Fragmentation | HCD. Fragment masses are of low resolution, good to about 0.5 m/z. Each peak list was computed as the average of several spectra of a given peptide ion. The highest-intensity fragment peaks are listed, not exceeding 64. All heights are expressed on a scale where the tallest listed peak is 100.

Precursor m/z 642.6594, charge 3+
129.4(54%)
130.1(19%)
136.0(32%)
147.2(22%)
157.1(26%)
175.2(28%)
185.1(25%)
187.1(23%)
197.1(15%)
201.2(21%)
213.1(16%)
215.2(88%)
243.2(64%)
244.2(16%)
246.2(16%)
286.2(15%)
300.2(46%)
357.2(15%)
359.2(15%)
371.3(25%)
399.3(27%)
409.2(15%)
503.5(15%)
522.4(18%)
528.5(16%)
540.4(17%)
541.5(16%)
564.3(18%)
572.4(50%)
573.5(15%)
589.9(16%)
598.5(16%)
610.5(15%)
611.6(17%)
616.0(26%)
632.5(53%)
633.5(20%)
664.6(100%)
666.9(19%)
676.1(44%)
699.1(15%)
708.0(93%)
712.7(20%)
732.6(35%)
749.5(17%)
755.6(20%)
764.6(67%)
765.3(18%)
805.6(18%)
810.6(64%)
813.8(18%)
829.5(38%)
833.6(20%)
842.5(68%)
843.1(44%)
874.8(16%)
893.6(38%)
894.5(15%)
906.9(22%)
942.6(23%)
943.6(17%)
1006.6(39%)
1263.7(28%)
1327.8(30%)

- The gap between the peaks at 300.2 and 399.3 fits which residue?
  A gap of 99.1 fits valine (V), residue mass 99.1.

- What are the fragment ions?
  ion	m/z
y1+	175.2
y2+	246.2
y3+	359.2
y7+	893.6
y8+	1006.6
y9++	572.4
y10++	616.0
y11+	1327.8
y11++	664.6
y12++	708.0
y15++	842.5
b2+	243.2
b3+	300.2
b4+	399.3
y12-H2O++	699.1
y15-H2O++	833.6
a2+	215.2
a4+	371.3
y13++ or y6+	764.6
y7+ 13C	894.5

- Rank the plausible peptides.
  LEGVLSPSHLEEM[Oxidation]ELAR
Est. probability: 99%

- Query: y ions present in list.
  y1, y2, y3, y7, y8, y9, y10, y11, y12 and y15.

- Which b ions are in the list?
  b2, b3 and b4.

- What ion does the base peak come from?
  Ion y11++ is the peak at m/z 664.6: the last 11 residues (PSHLEEMELAR), charge 2+.